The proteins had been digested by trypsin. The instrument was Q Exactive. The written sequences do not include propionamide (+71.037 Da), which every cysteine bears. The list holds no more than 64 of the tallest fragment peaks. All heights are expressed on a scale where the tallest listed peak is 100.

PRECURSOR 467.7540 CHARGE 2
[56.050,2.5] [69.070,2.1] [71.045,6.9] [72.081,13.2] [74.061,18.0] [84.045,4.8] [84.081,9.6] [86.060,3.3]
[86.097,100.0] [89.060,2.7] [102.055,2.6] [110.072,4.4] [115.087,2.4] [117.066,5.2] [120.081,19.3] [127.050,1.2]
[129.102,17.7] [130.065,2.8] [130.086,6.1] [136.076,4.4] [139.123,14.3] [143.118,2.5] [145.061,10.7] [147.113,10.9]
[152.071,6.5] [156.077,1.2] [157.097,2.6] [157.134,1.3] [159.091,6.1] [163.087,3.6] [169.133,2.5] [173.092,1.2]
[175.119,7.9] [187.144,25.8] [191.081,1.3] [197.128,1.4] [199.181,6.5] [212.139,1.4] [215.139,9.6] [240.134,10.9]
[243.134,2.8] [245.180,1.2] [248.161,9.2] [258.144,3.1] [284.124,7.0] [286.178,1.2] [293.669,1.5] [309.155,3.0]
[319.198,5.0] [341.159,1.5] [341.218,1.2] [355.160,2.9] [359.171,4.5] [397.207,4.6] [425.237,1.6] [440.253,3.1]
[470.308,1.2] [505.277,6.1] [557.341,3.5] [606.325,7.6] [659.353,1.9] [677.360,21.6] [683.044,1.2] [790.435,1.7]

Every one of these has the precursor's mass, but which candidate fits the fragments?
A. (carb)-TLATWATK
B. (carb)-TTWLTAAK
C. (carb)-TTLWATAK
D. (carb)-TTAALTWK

Answer: A, (carb)-TLATWATK. Match counts for b and y ions: 8 for A, 3 for B, 4 for C and 3 for D.

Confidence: 0.85
Peak labels: 74.06 imm. T | 84.08 imm. K-NH3 | 86.10 imm. L/I | 117.07 a(1) | 129.10 y(1)-H2O | 130.09 y(1)-NH3 | 145.06 b(1) | 147.11 y(1) | 159.09 imm. W | 173.09 internal AT | 240.13 b(2)-H2O | 248.16 y(2) | 258.14 b(2) | 286.18 internal LAT | 319.20 y(3) | 341.16 internal ATW-H2O | 359.17 internal ATW | 505.28 y(4) | 606.33 y(5) | 659.35 y(6)-H2O | 677.36 y(6)